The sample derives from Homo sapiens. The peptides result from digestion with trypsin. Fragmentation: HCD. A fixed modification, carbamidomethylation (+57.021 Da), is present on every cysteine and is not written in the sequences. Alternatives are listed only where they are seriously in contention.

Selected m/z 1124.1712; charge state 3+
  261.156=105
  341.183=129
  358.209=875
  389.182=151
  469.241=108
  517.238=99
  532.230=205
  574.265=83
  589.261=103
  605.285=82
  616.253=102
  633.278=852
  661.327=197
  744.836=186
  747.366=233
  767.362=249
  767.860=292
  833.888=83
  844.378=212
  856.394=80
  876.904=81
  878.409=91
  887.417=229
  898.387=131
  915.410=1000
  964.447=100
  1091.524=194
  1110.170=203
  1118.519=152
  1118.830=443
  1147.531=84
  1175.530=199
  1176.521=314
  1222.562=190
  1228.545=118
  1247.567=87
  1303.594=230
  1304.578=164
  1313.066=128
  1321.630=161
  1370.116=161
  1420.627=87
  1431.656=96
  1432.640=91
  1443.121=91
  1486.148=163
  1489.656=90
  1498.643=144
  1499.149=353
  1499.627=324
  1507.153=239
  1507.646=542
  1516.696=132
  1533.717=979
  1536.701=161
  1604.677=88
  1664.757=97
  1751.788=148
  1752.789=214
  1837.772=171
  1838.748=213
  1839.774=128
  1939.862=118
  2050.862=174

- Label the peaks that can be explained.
  y(2) +NK 261.156
y(3) +P 358.209
y(6) +PYE 747.366
y(7) +M 878.409
y(9) +GR 1091.524
y(10) +M 1222.562
y(11) +V 1321.630
y(11)²⁺ 661.327
y(13) +PD 1533.717
y(13)²⁺ 767.362
y(14) +M 1664.757
y(15) +S 1751.788
y(17) +GM 1939.862
y(21)²⁺ 1228.545
b(4) 532.230
b(5) +T 633.278
b(7) +PN 844.378
b(8) +A 915.410
b(10) +PY 1175.530
b(11) +Q 1303.594
b(12) +Q 1431.656
b(13)²⁺ +G 744.836
b(16) +MSM 1837.772
b(26)²⁺ 1507.153
y(3)-NH3 341.183
y(4)-H2O 469.241
y(13)-NH3 1516.696
y(18)-NH3 2050.862
b(5)-NH3 616.253
b(8)-NH3 898.387
b(26)-NH3²⁺ 1498.643
a(5) 605.285
a(8) 887.417
a(10) 1147.531
int(PYQ) 389.182
int(PYQQ) 517.238
int(PYQQG) 574.265
y(13)²⁺ 13C 767.860
b(26)-NH3²⁺ 13C 1499.149
b(26)²⁺ 13C 1507.646
y(15) 13C 1752.789

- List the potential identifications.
  * [+43.0058]-RNSMTPNAPYQQGMSMPDVMGRMPYEPNK | 0.99

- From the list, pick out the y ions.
  y2, y3, y6, y7, y9, y10, y11, y13, y14, y15, y17 and y21.